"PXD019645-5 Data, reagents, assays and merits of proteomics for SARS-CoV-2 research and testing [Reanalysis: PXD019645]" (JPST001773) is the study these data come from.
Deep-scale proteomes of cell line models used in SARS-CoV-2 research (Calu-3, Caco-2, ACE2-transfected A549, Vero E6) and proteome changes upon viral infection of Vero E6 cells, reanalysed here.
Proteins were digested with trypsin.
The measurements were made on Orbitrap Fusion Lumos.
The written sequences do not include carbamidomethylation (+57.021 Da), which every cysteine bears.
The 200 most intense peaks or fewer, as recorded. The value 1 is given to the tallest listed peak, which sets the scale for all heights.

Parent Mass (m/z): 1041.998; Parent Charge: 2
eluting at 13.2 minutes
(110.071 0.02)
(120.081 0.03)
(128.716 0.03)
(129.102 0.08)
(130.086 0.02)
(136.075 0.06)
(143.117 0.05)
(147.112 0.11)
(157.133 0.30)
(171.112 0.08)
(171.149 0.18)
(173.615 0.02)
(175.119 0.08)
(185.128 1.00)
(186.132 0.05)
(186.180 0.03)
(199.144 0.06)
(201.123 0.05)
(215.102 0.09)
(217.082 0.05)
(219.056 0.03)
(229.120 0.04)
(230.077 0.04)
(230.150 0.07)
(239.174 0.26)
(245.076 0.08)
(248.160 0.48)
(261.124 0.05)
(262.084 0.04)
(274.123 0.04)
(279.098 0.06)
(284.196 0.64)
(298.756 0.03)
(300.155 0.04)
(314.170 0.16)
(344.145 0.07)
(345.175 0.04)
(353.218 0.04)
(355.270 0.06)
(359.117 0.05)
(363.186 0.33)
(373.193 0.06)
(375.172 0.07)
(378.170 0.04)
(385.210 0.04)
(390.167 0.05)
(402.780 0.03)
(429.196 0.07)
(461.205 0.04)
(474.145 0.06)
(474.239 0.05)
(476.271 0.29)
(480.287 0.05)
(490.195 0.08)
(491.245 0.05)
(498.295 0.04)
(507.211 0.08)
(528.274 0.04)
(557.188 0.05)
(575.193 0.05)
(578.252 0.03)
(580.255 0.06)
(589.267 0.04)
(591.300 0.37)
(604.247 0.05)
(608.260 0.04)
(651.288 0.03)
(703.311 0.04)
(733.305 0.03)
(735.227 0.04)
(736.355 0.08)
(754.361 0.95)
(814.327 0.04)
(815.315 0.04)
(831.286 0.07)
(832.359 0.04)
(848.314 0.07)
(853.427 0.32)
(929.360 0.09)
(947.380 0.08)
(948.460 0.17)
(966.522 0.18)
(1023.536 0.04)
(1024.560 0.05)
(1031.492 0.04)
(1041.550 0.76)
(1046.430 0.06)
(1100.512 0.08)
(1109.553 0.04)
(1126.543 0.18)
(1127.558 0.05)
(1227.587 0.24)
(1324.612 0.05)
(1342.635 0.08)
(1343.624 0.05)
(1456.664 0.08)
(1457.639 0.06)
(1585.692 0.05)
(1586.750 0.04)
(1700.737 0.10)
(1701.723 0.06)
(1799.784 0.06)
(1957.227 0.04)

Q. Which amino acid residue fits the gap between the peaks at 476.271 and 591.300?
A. The interval measures 115.029 and matches aspartate (D), residue mass 115.027.

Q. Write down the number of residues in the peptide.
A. 18 residues long.

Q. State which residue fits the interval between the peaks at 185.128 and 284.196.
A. Subtraction gives 99.068, which matches the residue mass of valine (V) (99.068).

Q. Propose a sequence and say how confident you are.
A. LAVVDENDTCLVYDIDTK
Probability: 99%
Not ruled out: none in contention

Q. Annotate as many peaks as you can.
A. 185.128 b2 | 754.361 y6 | 284.196 b3 | 248.160 y2 | 591.300 y5 | 363.186 y3 | 853.427 y7 | 157.133 a2 | 476.271 y4 | 1227.587 y10 | 1126.543 y9 | 171.149 int. VV-CO | 966.522 y8 | 314.170 int. VVD | 147.112 y1 | 1700.737 y14 | 215.102 int. VD | 1342.635 y11 | 171.112 int. AV | 245.076 int. DE | 736.355 y6-H2O | 1456.664 y12 | 490.195 int. DTCL | 507.211 int. YDID | 129.102 y1-H2O | 375.172 int. TCL | 344.145 int. VDE | 230.150 y2-H2O | 1799.784 y15 | 136.075 imm Y | 373.193 int. CLV | 199.144 int. VV | 474.145 int. DEND | 279.098 int. YD | 186.132 b2 M+1 | 1324.612 y11-H2O | 474.239 int. TCLV | 143.117 int. AV-CO | 217.082 int. DT | 359.117 int. DEN | 1585.692 y13 | 480.287 b5-H2O | 201.123 int. DI-CO | 262.084 int. TC | 274.123 int. CL | 385.210 int. AVVD | 229.120 int. DI | 230.077 int. ND | 345.175 y3-H2O | 498.295 b5 | 130.086 y1-NH3